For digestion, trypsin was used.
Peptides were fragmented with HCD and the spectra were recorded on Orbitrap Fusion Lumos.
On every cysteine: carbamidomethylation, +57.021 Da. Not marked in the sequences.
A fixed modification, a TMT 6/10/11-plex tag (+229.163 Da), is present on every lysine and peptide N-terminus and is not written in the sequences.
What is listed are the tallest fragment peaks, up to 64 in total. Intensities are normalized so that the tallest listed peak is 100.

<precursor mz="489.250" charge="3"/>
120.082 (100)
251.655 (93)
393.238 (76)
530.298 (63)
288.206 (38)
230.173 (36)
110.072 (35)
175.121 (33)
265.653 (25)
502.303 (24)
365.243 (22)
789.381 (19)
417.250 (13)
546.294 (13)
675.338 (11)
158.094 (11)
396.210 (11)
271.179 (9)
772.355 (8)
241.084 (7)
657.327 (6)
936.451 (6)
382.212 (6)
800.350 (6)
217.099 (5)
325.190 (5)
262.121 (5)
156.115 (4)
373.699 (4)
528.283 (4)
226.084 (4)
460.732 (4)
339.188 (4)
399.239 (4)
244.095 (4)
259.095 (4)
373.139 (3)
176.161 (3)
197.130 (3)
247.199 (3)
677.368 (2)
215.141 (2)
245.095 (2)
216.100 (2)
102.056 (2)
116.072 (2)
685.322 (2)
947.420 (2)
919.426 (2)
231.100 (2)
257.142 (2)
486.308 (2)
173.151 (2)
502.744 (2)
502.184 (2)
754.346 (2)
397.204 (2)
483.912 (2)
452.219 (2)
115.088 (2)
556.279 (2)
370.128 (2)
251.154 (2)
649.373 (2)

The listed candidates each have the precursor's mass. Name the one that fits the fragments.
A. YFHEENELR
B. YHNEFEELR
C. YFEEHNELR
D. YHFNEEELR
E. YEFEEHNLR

Select D (YHFNEEELR). Matched b and y fragment ions: 7 for A, 9 for B, 4 for C, 14 for D and 3 for E.

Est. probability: 0.99
Marked peaks:
imm. E	102.056
imm. H	110.072
imm. F	120.082
y(1)-NH3	158.094
y(1)	175.121
internal NE-CO	216.100
internal NE-H2O	226.084
intact tag	230.173
internal EE-CO	231.100
internal EE-H2O	241.084
internal NE	244.095
internal EE	259.095
internal FN	262.121
b(2)^2	265.653
y(2)-NH3	271.179
y(2)	288.206
b(3)^2	339.188
a(1)	365.243
internal NEE	373.139
b(1)	393.238
b(4)^2	396.210
y(3)-H2O	399.239
y(3)	417.250
b(5)-NH3^2	452.219
b(5)^2	460.732
internal NEEE	502.184
a(2)	502.303
y(4)-H2O	528.283
b(2)	530.298
y(4)	546.294
a(3)	649.373
y(5)-H2O	657.327
y(5)	675.338
b(3)	677.368
y(6)-NH3	772.355
y(6)	789.381
y(7)-NH3	919.426
y(7)	936.451